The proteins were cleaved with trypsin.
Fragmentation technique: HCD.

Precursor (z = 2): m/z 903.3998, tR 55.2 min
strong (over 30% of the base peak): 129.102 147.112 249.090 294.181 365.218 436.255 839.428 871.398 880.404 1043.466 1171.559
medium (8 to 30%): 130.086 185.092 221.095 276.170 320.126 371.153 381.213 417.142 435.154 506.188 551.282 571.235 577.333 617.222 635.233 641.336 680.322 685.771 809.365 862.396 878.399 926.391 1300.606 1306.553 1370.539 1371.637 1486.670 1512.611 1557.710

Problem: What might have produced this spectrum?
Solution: M[+15.9949]TADAEKYAEEDAAFK
Confidence: 0.99
Lower-ranked matches: none close

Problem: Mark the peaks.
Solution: y2 = 294.181; y9 = 1043.466; b2 = 249.090; p-CH4SO^2 = 871.398; y8 = 880.404; y4 = 436.255; y1-H2O = 129.102; y1 = 147.112; y10 = 1171.559; y3 = 365.218; b4 = 435.154; y12 = 1371.637; y11 = 1300.606; y1-NH3 = 130.086; y7 = 809.365; y13 = 1486.670; y6 = 680.322; y8-H2O = 862.396; b3 = 320.126; b6 = 635.233; y5 = 551.282; y14 = 1557.710; b8 = 926.391; b14 = 1512.611; b5 = 506.188; b6-CH4SO = 571.235; a2 = 221.095; b4-H2O = 417.142; b6-H2O = 617.222; b2-CH4SO = 185.092; b4-CH4SO = 371.153; b12 = 1370.539; y2-H2O = 276.170; b12^2 = 685.771

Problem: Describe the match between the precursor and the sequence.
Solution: A theoretical m/z of 903.3985 puts the error at +1.4 ppm.

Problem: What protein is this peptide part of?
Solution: Heat shock protein 70 (PANT1444_LOCUS8544, A0A7S0EID2, Phaeocystis antarctica), residues 19 to 34.